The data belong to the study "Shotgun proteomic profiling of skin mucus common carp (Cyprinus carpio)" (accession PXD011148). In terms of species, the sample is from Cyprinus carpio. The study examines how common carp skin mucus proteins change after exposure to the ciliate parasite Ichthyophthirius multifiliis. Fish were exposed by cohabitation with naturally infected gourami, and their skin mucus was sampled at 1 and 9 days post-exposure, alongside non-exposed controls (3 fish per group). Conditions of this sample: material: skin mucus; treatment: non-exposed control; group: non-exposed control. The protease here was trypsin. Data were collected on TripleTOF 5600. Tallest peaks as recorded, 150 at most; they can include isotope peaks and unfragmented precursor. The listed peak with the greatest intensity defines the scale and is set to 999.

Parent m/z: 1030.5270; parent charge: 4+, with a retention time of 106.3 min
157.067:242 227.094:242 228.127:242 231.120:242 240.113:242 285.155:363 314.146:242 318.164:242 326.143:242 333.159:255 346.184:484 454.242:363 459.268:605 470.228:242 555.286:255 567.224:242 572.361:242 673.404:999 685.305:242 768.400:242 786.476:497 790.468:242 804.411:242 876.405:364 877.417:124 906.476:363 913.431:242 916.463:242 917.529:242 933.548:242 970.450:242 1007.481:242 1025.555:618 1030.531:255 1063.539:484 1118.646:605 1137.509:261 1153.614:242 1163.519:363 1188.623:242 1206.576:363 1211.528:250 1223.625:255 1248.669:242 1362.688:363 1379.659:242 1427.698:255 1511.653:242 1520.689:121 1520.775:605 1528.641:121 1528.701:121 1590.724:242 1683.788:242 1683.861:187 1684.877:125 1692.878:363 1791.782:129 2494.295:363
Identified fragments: y3 +GNR at 346.18 | y4 +L at 459.27 | y5 +I at 572.36 | y6 +T at 673.40 | y7 +I at 786.48 | y8 +F at 933.55 | y10 +GQ at 1118.65 | y12 +DE at 1362.69 | y14 +GT at 1520.78 | y15 +Y at 1683.86 | y16^2+ +K at 906.48 | y19^2+ +GEQ at 1063.54 | y23 at 2494.30 | b3 +QQG at 314.15 | b5 +IQ at 555.29 | b27-18^2+ at 1427.70 | int(LGN) at 285.16 | int(GQF) at 333.16 | y15 isotope at 1684.88
Match: QQGIQEDLIQSDAQALLAAGEQKYGTDEGQFITILGNR (0.90)
PTMs: none | Calculated monoisotopic mass: 4118.0556 Da | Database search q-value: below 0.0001 | Measured neutral mass: 4118.079 Da